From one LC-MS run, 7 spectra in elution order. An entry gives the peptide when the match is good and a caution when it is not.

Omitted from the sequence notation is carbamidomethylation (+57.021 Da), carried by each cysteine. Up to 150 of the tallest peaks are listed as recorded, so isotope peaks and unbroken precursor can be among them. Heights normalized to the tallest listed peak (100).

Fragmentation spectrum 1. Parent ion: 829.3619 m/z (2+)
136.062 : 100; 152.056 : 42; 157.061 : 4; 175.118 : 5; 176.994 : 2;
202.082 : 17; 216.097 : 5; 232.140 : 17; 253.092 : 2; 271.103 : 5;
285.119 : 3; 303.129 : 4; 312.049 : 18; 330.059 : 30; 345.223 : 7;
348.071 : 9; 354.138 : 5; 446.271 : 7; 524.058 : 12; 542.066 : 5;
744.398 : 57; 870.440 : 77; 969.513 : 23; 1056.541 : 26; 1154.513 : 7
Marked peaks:
175.118  y1 +R
232.140  y2 +G
345.223  y3 +I
446.271  y4 +T
744.398  y7 +PSN
1154.513  y11
202.082  b2 +NS
870.440  y9-98
969.513  y10-98
1056.541  y11-98
271.103  b3-18
216.097  internal NT
285.119  internal SNT-18
303.129  internal SNT
Assignment: NSSNTSVGS(ph)PSNTIGR
Confidence: very high, 99%
Matched intensity: 53%

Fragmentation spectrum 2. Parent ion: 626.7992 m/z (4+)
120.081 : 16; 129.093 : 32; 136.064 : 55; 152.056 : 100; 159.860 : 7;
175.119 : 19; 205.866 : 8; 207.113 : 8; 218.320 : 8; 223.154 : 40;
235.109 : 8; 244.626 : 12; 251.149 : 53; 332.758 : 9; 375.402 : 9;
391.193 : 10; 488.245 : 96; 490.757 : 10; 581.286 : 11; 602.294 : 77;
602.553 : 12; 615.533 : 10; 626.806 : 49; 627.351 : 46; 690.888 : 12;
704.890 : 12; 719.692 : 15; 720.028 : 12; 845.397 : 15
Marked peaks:
175.119  y1 +R
391.193  y3 +SE
488.245  y4 +P
244.626  y4^2
602.294  y5 +N
251.149  b2 +HL
581.286  b10-98^2
223.154  a2
Assignment: HLDVDLDRQS(ph)LSSIDKNPSER
Confidence: low, 55%
Alternative assignments: HLDVDLDRQSLS(ph)SIDKNPSER, very low, 20%; HLDVDLDRQSLSS(ph)IDKNPSER, very low, 15%

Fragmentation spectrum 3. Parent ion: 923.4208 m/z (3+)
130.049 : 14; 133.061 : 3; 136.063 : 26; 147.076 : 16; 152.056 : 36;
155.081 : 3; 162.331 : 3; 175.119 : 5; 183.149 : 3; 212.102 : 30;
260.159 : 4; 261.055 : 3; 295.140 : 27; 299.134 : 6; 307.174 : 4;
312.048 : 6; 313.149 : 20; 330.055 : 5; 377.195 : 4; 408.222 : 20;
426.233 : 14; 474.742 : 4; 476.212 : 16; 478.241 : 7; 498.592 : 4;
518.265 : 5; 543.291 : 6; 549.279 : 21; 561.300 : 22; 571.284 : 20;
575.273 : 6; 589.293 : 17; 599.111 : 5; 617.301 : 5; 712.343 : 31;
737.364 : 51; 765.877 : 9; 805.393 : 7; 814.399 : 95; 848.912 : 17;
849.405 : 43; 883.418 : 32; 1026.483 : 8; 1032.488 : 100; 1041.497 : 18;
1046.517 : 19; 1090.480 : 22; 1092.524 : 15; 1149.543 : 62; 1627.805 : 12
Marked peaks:
175.119  y1 +R
377.195  y3 +MA
478.241  y4 +T
549.279  y5 +A
712.343  y6 +Y
849.405  y7 +H
474.742  y8^2 +V
1092.524  y10 +GS
1149.543  y11 +G
575.273  y11^2
737.364  y15^2
765.877  y16^2 +G
1627.805  y17 +P
814.399  y17^2
1090.480  y22^2
426.233  b4
589.293  b5 +Y
805.393  y17-18^2
848.912  y18-98^2
1041.497  y22-98^2
307.174  b3-18
408.222  b4-18
571.284  b5-18
183.149  a2
561.300  a5
155.081  internal PG
212.102  internal PN
295.140  internal PNT-18
299.134  internal PNS
313.149  internal PNT
476.212  internal PNTY
Assignment: LPNTYPNSSS(ph)PGPGGLGGSVHYATMAR
Confidence: high, 95%
Matched intensity: 68%

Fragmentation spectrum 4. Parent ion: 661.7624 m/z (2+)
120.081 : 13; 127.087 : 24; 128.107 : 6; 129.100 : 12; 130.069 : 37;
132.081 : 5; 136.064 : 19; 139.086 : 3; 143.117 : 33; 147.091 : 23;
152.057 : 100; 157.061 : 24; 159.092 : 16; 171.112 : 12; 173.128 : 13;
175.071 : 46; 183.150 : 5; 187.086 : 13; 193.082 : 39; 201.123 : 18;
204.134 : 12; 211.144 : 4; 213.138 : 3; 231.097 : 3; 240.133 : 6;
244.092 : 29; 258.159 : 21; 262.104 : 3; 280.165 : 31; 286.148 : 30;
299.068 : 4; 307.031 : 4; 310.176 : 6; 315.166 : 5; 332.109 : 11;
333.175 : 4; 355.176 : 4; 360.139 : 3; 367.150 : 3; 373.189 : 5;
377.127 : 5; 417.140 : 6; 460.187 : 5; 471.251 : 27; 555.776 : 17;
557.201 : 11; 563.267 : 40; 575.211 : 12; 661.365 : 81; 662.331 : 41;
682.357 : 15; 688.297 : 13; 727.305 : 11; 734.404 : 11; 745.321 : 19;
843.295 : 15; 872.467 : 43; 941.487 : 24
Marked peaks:
193.082  y2 +SS
367.150  y4 +SS
171.112  b2 +GL
843.295  b8
175.071  y2-18
262.104  y3-18
240.133  b3-18
745.321  b8-98
143.117  a2
Assignment: GLSAS(ph)TMDLSSSS
Confidence: low, 40%
Alternative assignments: GLSAST(ph)MDLSSSS, very low, 30%; GLS(ph)ASTMDLSSSS, very low, 20%

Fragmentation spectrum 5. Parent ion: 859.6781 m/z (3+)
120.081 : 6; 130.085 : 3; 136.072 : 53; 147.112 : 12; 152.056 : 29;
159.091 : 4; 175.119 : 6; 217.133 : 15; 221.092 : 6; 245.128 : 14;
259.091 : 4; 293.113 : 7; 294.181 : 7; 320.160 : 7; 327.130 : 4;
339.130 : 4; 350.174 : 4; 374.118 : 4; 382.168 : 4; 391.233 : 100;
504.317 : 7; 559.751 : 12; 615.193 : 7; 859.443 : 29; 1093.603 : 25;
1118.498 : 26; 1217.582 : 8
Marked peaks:
147.112  y1 +K
294.181  y2 +F
391.233  y3 +P
504.317  y4 +I
221.092  b2 +YG
320.160  b3 +V
130.085  y1-17
1118.498  y10-98
559.751  y10-98^2
217.133  internal PF-28
245.128  internal PF
259.091  internal EE
293.113  internal YE
374.118  internal EDE
120.081  F immonium
Assignment: YGVYEDENYEVGS(ph)DDEEIPFK
Confidence: high, 90%
Matched intensity: 57%

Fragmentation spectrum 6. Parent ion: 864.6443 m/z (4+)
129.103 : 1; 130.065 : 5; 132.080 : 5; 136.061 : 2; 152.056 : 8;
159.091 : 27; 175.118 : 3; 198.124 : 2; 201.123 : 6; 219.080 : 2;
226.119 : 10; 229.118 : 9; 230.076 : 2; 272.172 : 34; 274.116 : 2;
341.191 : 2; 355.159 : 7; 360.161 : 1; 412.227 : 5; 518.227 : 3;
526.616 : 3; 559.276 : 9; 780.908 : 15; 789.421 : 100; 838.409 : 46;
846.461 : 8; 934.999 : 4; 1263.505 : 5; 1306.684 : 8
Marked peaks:
175.118  y1 +R
272.172  y2 +P
838.409  y14^2
559.276  y14^3
229.118  b2 +VE
360.161  b3 +M
518.227  b5 +GT
1263.505  b12
341.191  y3-98
412.227  y4-98
789.421  y14-98^2
201.123  a2
198.124  internal PQ-28
219.080  internal MS
226.119  internal PQ
230.076  internal ND
274.116  internal SW
355.159  internal PQE
159.091  W immonium
Assignment: VEMGTSSQNDVDMSWIPQETLNQINKAS(ph)PR
Confidence: high, 90%
Matched intensity: 82%

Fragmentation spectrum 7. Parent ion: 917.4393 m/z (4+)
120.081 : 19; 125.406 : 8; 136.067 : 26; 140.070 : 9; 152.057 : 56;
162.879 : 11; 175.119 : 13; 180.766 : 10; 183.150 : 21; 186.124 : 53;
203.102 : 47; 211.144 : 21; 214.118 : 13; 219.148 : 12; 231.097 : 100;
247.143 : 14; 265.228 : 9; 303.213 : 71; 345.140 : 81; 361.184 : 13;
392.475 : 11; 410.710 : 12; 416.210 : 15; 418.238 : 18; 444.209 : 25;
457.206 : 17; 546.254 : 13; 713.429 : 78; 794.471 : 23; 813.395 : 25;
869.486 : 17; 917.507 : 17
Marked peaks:
175.119  y1 +R
303.213  y2 +K
418.238  y3 +D
713.429  y6 +PVV
231.097  b2 +TE
345.140  b3 +N
444.209  b4 +V
869.486  y8-98
813.395  y15-98^2
203.102  a2
416.210  a4
183.150  internal PL-28
186.124  internal NV-28
211.144  internal PL
214.118  internal NV
219.148  internal VF-28
247.143  internal VF
361.184  internal NVF
120.081  F immonium
Assignment: TENVFVDEPLIHATTYIPLMDNADSS(ph)PVVDKR
Confidence: moderate, 75%
Alternative assignments: TENVFVDEPLIHATTYIPLMDNADS(ph)SPVVDKR, very low, 15%

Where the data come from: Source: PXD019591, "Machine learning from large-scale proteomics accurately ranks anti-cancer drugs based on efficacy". The sample originates from Homo sapiens. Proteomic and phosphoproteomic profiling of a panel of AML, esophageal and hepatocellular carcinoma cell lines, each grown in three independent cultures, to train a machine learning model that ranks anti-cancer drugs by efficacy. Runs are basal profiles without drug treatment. The sample: material: cancer cell line. Protein digestion was performed with trypsin. Data were collected on Q Exactive Plus.